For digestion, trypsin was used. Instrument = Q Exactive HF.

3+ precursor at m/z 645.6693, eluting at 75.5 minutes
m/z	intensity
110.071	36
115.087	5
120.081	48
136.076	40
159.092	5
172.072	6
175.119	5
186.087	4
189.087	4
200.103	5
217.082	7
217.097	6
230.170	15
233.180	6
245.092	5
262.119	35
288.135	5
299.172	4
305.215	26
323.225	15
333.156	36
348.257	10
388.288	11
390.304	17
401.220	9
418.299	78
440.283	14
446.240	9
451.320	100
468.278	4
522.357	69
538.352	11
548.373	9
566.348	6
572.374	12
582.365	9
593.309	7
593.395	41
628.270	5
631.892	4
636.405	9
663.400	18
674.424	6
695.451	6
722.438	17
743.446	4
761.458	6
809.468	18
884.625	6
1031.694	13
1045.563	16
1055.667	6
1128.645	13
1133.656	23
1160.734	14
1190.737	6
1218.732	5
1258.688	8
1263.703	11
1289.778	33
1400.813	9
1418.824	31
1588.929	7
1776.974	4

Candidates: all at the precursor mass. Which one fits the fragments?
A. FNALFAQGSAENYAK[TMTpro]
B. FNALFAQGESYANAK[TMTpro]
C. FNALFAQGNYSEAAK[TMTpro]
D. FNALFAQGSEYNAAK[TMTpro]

C, FNALFAQGNYSEAAK[TMTpro].

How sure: confident, 99%
Identified fragments:
120.081,immonium F
136.076,immonium Y
172.072,internal GN
186.087,internal NA
189.087,internal SE-CO
200.103,internal AQ
217.082,internal SE
245.092,b2-NH3
262.119,b2
299.172,internal NAL
305.215,intact tag
333.156,b3
446.240,b4
451.320,y1
522.357,y2
593.309,b5
593.395,y3
722.438,y4
809.468,y5